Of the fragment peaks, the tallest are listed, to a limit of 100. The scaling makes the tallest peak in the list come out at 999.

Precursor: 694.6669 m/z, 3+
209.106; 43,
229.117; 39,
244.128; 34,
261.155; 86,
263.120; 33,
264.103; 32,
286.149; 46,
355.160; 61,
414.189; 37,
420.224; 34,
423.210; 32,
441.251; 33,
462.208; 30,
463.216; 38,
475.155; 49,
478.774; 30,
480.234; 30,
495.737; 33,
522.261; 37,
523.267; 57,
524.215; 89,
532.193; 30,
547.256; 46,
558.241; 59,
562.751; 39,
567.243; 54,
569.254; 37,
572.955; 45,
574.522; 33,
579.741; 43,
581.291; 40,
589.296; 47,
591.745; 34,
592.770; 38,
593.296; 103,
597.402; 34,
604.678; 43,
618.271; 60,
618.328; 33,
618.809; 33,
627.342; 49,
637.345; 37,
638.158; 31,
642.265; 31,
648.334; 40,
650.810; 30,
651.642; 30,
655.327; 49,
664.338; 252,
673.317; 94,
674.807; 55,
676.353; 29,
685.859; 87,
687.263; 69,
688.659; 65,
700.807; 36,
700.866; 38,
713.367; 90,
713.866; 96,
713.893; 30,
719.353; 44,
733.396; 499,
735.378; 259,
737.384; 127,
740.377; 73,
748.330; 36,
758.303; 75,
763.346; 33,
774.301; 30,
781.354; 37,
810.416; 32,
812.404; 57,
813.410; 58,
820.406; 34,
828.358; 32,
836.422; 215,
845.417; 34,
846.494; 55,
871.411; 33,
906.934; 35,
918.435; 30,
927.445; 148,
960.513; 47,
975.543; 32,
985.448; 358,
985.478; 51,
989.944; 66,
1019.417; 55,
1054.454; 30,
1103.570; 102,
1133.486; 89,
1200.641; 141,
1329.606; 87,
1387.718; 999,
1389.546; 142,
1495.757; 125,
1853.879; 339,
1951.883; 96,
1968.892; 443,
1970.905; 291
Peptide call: IDDDQAGRFDLTAAANFNK (99%)
Elemental formula: C89H136N26O32
Intensity explained: 31%
Bond coverage: 11 of 18
Species: Caulobacter vibrioides
Order taken from the database: A6-D10, N16-F17, N18-K19
Labelled peaks:
229.117  b2
244.128  y2-NH3
261.155  y2
522.261  y4
558.241  b10-H2O^2
567.243  b10^2
593.296  y5
664.338  y6
688.659  precursor-H2O^3
735.378  y7
812.404  y15^2
836.422  y8
918.435  y17-H2O^2
927.445  y17^2
1133.486  b10
1329.606  b12-H2O
1495.757  y14
1853.879  y17
1951.883  y18-NH3
1968.892  y18

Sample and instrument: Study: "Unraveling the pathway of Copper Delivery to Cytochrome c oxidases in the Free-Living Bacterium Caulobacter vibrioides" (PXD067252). The sample analysed here came from Caulobacter vibrioides NA1000. Proteins were cut into peptides with trypsin. Spectrometer: timsTOF Pro.